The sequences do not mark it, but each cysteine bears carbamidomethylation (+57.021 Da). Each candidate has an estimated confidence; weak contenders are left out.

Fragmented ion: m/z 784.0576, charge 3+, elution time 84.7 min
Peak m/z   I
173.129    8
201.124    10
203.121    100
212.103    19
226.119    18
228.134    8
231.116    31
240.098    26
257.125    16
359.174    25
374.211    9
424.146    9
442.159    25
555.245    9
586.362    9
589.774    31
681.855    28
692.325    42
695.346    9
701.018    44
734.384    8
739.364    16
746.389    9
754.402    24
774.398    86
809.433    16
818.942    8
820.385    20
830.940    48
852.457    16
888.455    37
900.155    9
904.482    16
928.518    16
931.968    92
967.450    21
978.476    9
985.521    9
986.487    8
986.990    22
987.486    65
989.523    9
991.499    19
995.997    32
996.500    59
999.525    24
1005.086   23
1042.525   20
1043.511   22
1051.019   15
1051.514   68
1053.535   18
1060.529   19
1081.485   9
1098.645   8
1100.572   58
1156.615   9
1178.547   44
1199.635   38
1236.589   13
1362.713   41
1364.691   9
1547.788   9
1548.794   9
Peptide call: MVQQSDLGQYVTFLRSFSDK selected as M+1 (fairly confident)
Modifications: none
Elemental formula: C104H161N27O33S
Monoisotopic mass: 2348.1471 Da
Species: Homo sapiens
Observed mass: 2349.151 Da (M+1 peak)
Residues whose order the peaks leave open: M1-V2, G8-Q9, R15-K20
Fragment annotation: [(203.121, "a2"), (931.968, "y16^2+"), (774.398, "y13^2+"), (1051.514, "y18-NH3^2+"), (987.486, "y17-NH3^2+"), (996.500, "y17^2+ M+1"), (1100.572, "y9"), (830.940, "y14^2+"), (1362.713, "y11"), (1199.635, "y10"), (888.455, "y15^2+"), (995.997, "y17^2+"), (231.116, "b2"), (681.855, "y11^2+"), (359.174, "b3"), (999.525, "y8"), (986.990, "y17-H2O^2+"), (739.364, "y6"), (852.457, "y7"), (257.125, "QQ internal"), (1051.019, "y18-H2O^2+"), (201.124, "VT internal"), (1548.794, "y13 M+1"), (1547.788, "y13"), (228.134, "VQ internal"), (173.129, "VT-CO internal")]

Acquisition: The sample was obtained from Homo sapiens. Sample conditions: strain: U2OS; treatment: hydroxyurea; time: 24 h; extract: His10-SUMO-2 conjugate purification (denaturing). Proteins were digested with trypsin. Fragmentation by HCD.